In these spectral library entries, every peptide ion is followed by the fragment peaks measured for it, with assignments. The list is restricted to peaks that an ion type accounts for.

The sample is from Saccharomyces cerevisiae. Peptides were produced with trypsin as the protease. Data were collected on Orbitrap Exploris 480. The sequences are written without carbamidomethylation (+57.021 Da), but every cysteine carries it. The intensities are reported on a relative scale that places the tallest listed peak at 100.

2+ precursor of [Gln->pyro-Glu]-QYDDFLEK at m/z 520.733
| 247.1071 | 100 | = a2;
| 136.0759 | 46 | = imm Y;
| 120.0812 | 34 | = imm F;
| 129.1025 | 29 | = y1-H2O;
| 536.3095 | 28 | = y4;
| 766.3613 | 27 | = y6;
| 275.1033 | 27 | = b2;
| 258.1453 | 26 | = y2-H2O;
| 276.1552 | 24 | = y2;
| 147.1130 | 24 | = y1;
| 130.0867 | 21 | = y1-NH3;
| 390.1311 | 18 | = b3;
| 505.1582 | 15 | = b4;
| 389.2387 | 15 | = y3
How sure: firm, 99%

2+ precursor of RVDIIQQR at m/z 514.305
| 505.7864 | 100 | = precursor-NH3^2+;
| 371.2017 | 91 | = b3;
| 175.1181 | 69 | = y1;
| 657.3960 | 63 | = y5;
| 725.4277 | 51 | = b6;
| 597.3726 | 49 | = b5;
| 871.4991 | 43 | = y7;
| 772.4307 | 32 | = y6;
| 484.2868 | 30 | = b4;
| 101.0714 | 25 | = imm Q
How sure: firm, 99%

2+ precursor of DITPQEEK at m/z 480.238
| 201.1233 | 100 | = a2;
| 630.3116 | 31 | = y5;
| 731.3587 | 30 | = y6;
| 229.1181 | 28 | = b2;
| 129.1023 | 20 | = y1-H2O;
| 226.1191 | 12 | = internal PQ;
| 147.1127 | 9 | = y1;
| 355.1602 | 8 | = internal PQE;
| 315.6572 | 7 | = y5^2+;
| 484.2049 | 6 | = internal PQEE;
| 276.1575 | 6 | = y2;
| 456.2128 | 5 | = internal TPQE;
| 387.1864 | 5 | = y3-H2O;
| 130.0862 | 5 | = y1-NH3;
| 516.2326 | 5 | = y4-NH3;
| 102.0561 | 4 | = imm E
How sure: firm, 98%